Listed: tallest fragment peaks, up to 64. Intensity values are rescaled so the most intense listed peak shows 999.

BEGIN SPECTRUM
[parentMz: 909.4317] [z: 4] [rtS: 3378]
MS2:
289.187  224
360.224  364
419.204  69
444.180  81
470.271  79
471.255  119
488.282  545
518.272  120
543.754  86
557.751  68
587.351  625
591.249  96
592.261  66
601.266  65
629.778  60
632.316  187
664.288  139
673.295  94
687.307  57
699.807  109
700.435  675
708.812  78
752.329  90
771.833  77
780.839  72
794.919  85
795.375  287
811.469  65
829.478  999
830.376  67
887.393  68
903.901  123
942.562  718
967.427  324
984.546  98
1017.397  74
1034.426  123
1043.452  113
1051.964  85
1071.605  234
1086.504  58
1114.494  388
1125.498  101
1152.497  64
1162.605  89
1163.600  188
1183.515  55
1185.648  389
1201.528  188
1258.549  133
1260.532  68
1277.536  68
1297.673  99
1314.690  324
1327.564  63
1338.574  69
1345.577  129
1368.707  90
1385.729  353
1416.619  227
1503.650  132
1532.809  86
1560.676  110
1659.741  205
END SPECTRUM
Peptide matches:
1. FDRVNYN[Deamidated]GFSGSASGVNTNNFAENELELVQAAAK, very likely
Molecular formula: C157H236N44O56
Theoretical neutral mass: 3633.6972 Da
Explained intensity: 89%
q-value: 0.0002
From protein: Photosystem I reaction center subunit IV (psaE, P12975)
Position in protein: 41-74
Species: Synechocystis sp.
Neutral mass: 3633.698 Da
Residues the ladder does not order: F1-R3, N7-G8, T18-N20, A32-K34
Fragment annotation: 289.187 is y(3)+, 360.224 is y(4)+, 488.282 is y(5)+, 587.351 is y(6)+, 700.435 is y(7)+, 829.478 is y(8)+, 942.562 is y(9)+, 1071.605 is y(10)+, 1185.648 is y(11)+, 1314.690 is y(12)+, 1385.729 is y(13)+, 1532.809 is y(14)+, 419.204 is b(3)+, 518.272 is b(4)+, 632.316 is b(5)+, 795.375 is b(6)+, 967.427 is b(8)+, 1114.494 is b(9)+, 557.751 is b(9)++, 1201.528 is b(10)+, 601.266 is b(10)++, 1258.549 is b(11)+, 629.778 is b(11)++, 1345.577 is b(12)+, 673.295 is b(12)++, 1416.619 is b(13)+, 708.812 is b(13)++, 1503.650 is b(14)+, 752.329 is b(14)++, 1560.676 is b(15)+, 780.839 is b(15)++, 1659.741 is b(16)+, 830.376 is b(16)++, 887.393 is b(17)++, 1051.964 is b(20)++, 1125.498 is b(21)++, 471.255 is y(5)-NH3+, 811.469 is y(8)-H2O+, 1297.673 is y(12)-NH3+, 1368.707 is y(13)-NH3+, 1183.515 is b(10)-H2O+, 592.261 is b(10)-H2O++, 1327.564 is b(12)-H2O+, 664.288 is b(12)-H2O++, 699.807 is b(13)-H2O++, 771.833 is b(15)-H2O++, 1043.452 is b(20)-NH3++, 1152.497 is b(22)-NH3++, 1338.574 is b(25)-NH3++, 1086.504 is a(9)+, 444.180 is internal NTNN

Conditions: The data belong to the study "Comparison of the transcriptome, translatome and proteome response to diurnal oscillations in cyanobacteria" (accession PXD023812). The sample analysed here came from Synechocystis sp. PCC 6803 substr. GT-I. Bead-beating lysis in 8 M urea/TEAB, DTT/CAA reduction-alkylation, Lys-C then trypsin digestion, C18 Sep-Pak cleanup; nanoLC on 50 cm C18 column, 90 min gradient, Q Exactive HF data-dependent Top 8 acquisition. Sample conditions: strain: PCC 6803 substrain GT-I; material: cells; medium: BG-11; setting: turbidostat photobioreactor, artificial day-night light regime, 7% CO2. The digesting enzyme was trypsin. Data were collected with HCD fragmentation on Q Exactive HF.